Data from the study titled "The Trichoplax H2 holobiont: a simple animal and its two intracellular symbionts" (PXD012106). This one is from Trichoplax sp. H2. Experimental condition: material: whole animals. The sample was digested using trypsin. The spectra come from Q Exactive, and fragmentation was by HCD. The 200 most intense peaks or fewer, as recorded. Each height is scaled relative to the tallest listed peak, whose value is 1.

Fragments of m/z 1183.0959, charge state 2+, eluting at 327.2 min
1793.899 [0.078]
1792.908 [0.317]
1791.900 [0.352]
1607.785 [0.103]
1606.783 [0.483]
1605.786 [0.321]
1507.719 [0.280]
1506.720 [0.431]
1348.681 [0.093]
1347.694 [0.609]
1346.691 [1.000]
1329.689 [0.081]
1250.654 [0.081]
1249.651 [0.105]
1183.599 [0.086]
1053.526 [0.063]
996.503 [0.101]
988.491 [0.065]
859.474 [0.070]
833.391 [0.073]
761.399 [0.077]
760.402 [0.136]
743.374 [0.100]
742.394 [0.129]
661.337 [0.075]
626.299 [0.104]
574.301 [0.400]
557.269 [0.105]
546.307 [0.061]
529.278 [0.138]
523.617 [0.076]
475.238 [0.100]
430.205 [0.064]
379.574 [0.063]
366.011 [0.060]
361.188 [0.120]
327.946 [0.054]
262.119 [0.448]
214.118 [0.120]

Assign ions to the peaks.
1346.691 y13; 1347.694 y13 isotope; 1606.783 y15 isotope; 262.119 b2; 1506.720 y14; 574.301 b5; 1791.900 b17; 1605.786 y15; 1792.908 b17 isotope; 1507.719 y14 isotope; 760.402 b7; 742.394 b7-H2O; 361.188 b3; 214.118 int NV; 1249.651 y12; 557.269 b5-NH3; 1607.785 y15 2nd isotope; 996.503 y9; 743.374 b7-NH3; 475.238 b4; 1329.689 y13-NH3; 1250.654 y12 isotope; 1793.899 b17 2nd isotope; 761.399 b7 isotope; 661.337 b6; 859.474 b8; 546.307 a5

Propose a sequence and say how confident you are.
FNVNVSVVC[Carbamidomethyl]PGPVSTSFVDNVK (prob. 0.99)

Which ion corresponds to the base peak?
It is y13 at m/z 1346.691: the last 13 residues (PGPVSTSFVDNVK), charge 1+.